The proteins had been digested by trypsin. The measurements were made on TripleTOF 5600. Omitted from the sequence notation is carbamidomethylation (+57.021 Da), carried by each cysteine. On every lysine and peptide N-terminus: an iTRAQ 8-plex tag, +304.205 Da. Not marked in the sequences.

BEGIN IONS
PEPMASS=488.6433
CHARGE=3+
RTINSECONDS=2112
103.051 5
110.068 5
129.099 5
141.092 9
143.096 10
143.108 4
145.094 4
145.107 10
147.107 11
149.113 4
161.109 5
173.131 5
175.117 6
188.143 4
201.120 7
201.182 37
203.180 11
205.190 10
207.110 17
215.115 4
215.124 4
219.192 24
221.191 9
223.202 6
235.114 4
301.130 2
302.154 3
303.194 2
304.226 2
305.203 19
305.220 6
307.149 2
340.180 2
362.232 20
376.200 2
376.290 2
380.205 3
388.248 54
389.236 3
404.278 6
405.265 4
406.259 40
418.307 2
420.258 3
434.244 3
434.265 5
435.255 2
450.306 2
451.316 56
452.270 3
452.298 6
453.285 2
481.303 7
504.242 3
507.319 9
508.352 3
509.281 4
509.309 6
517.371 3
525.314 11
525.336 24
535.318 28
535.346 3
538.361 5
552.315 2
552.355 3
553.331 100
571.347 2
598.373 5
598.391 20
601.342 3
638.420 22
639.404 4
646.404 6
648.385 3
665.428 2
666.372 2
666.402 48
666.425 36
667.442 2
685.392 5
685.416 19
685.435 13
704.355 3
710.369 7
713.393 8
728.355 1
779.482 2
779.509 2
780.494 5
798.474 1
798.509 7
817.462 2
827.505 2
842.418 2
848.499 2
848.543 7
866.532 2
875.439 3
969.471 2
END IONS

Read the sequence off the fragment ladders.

For the precursor at m/z 488.6433 in charge state 3+, the neutral mass is 1462.908 Da.

The y-ion series, read from the C-terminus, with a start of 19.018 (water plus a proton):
y1 451.316: +432.298 = K(+304.21)
y2 598.391: +147.075 = F
y3 685.416: +87.025 = S
y4 798.509: +113.093 = L/I
From the last y ion up to MH+: 665.41 = a stretch of undetermined residues

b series, reading in from the N-terminus, initial value a proton (1.007):
b1 406.259: +405.252 = T with the terminal +304.21
b2 553.331: +147.072 = F
b3 666.402: +113.071 = L/I
b5 866.532: +200.130 = a gap that may be L/I + S, or T + V (this step gives no order)
Gap between the last b ion and the whole peptide (MH+, less water): 579.37 = a gap that may be F + K(+304.21) (this step gives no order)

For the matched peptide, TFIISFK, the calculated mass is 1462.901 Da. Note that the steps do not separate L from I.

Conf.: 99%
Peak assignments: y1 +K = 451.316 | y2 +F = 598.391 | y3 +S = 685.416 | y4 +I = 798.509 | b1 +T = 406.259 | b2 +F = 553.331 | b3 +I = 666.402 | b4 +I = 779.509 | b5 +S = 866.532 | y4-H2O = 780.494 | b2-H2O = 535.318 | a2 = 525.336 | a3 = 638.420